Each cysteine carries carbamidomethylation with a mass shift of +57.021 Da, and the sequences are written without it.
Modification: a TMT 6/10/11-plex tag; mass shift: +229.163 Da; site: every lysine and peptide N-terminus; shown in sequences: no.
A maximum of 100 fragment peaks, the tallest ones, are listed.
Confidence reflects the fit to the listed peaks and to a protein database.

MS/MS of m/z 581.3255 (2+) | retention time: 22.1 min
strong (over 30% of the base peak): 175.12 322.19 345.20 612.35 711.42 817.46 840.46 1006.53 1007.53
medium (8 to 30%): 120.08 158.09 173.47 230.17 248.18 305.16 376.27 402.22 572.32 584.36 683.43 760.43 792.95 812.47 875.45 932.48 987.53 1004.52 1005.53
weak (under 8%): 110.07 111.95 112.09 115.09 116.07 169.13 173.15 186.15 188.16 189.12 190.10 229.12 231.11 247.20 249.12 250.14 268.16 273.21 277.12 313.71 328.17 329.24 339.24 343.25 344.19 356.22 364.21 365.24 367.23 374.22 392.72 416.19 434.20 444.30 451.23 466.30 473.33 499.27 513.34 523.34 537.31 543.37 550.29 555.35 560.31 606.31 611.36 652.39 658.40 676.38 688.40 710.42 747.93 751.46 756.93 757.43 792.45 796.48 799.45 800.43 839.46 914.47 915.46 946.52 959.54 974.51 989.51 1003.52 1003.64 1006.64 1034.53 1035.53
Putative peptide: DGPLVEFR
Match confidence: 0.99
Modified residues: only the fixed ones; Monoisotopic mass: 1160.6393 Da; Mass error: -2.4 ppm; Intensity explained: 63%; Bonds covered: 7 of 7; Source protein: Uncharacterized protein (CTHT_0020030, G0S382); Protein positions: 518-525; Taxon: Chaetomium thermophilum; Order not fixed by the main ion series: none
Assignments:
imm(R-17): 112.09
imm(F): 120.08
y1-17: 158.09
y1: 175.12
VE internal: 229.12
intact tag: 230.17
EF-28 internal: 249.12
GPL internal: 268.16
EF internal: 277.12
y2-17: 305.16
y2: 322.19
b1: 345.20
a2: 374.22
b2: 402.22
y3-17: 434.20
y3: 451.23
b3: 499.27
y4: 550.29
parent-18^2: 572.32
a4: 584.36
b4: 612.35
a5: 683.43
b5: 711.42
y6: 760.43
y7-18: 799.45
y7-17: 800.43
a6: 812.47
y7: 817.46
b6: 840.46
a7: 959.54
b7: 987.53

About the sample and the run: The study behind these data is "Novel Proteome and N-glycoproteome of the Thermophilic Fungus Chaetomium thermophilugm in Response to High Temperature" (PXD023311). Source species: Thermochaetoides thermophila. Experimental condition: strain: CGMCC 3.17990; material: mycelium; medium: CCM medium; time: 3 days growth; temperature: 30, 50 and 55 °C mixed in one TMT set; fraction: 12. Protease: trypsin. How were the spectra acquired? On Q Exactive Plus, using HCD.